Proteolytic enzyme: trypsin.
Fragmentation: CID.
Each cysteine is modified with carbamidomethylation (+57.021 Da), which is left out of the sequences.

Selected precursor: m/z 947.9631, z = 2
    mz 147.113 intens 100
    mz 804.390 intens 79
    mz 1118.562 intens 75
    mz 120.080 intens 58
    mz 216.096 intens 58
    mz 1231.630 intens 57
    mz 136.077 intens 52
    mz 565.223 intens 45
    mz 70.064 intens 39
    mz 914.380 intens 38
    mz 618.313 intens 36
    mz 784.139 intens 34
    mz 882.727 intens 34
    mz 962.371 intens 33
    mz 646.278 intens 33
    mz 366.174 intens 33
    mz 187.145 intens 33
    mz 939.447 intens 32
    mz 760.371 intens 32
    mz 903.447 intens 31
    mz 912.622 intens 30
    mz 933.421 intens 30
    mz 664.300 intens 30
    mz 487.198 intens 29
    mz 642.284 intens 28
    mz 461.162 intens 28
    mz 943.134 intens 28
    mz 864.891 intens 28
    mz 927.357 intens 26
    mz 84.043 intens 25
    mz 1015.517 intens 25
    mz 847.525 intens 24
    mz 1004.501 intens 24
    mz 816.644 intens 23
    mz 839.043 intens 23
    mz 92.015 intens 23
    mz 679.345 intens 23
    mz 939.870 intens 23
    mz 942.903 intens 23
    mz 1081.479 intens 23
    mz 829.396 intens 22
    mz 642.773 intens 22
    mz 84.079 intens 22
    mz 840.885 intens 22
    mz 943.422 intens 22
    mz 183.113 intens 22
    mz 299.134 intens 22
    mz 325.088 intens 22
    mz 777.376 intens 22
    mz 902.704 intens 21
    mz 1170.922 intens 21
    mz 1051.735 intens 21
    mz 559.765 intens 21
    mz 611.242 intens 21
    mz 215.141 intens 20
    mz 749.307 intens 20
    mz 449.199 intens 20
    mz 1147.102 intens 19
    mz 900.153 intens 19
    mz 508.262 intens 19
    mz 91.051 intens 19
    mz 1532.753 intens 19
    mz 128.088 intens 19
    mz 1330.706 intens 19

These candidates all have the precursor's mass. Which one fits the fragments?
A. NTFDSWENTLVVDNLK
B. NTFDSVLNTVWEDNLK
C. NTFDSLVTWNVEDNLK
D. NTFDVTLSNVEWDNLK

Choose B, NTFDSVLNTVWEDNLK.

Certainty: 0.99
Annotated peaks: 147.113 y1 | 618.313 y5 | 804.390 y6 | 903.447 y7 | 1004.501 y8 | 1118.562 y9 | 1231.630 y10 | 1330.706 y11 | 1532.753 y13 | 216.096 b2 | 565.223 b5 | 664.300 b6 | 777.376 b7 | 461.162 b4-NH3 | 646.278 b6-H2O | 939.447 prec-NH3 2+ | 449.199 internal FDSV | 84.043 imm(E-H2O) | 84.079 imm(K-NH3) | 120.080 imm(F)